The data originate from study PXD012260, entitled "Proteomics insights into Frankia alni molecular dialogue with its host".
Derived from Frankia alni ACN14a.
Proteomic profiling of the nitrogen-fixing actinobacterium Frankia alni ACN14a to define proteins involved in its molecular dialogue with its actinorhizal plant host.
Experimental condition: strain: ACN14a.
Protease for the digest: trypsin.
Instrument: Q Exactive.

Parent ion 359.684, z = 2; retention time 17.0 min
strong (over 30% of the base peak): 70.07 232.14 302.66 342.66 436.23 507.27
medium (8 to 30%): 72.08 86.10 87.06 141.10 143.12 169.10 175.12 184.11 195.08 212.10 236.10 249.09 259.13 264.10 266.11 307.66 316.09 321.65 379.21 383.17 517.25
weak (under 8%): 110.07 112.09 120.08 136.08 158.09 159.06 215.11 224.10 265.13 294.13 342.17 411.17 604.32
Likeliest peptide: NPAGFGR
Confidence: 99%
Modifications: none
Chemical formula: C31H47N11O9
Share of listed intensity explained: 59%
Bonds covered: 6 of 6
Protein match: ABC transporter, substrate-binding protein (FRAAL1556, Q0RQG3)
Position in protein: 284-290
Residues the ladder does not order: none
Fragment matches: 70.07 immonium P, 436.23 y4, 232.14 y2, 507.27 y5, 302.66 y6^2, 175.12 y1, 212.10 b2, 195.08 b2-NH3, 379.21 y3, 141.10 int. PA-CO, 184.11 a2, 266.11 b3-NH3, 87.06 a1, 169.10 int. PA, 215.11 y2-NH3, 120.08 immonium F, 158.09 y1-NH3, 112.09 immonium R-NH3, 265.13 b3-H2O, 604.32 y6